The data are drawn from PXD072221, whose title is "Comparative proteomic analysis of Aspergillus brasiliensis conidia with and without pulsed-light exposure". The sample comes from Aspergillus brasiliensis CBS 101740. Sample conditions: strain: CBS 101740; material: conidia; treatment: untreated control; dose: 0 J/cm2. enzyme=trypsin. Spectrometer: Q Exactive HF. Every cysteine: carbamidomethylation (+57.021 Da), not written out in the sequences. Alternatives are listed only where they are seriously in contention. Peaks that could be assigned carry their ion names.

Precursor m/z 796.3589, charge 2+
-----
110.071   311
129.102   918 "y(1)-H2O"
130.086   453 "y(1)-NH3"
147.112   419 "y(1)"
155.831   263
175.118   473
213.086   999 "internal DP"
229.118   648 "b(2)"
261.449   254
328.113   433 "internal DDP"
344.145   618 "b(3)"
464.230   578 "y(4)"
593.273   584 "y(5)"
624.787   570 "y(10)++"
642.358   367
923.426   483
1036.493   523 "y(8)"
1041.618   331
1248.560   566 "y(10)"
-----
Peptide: IDDPDLQW[Oxidation]ETSEK [moderate, 70%]; alternatively another sequence or form [very weak, 30%]
Precursor neutral mass: 1590.703 Da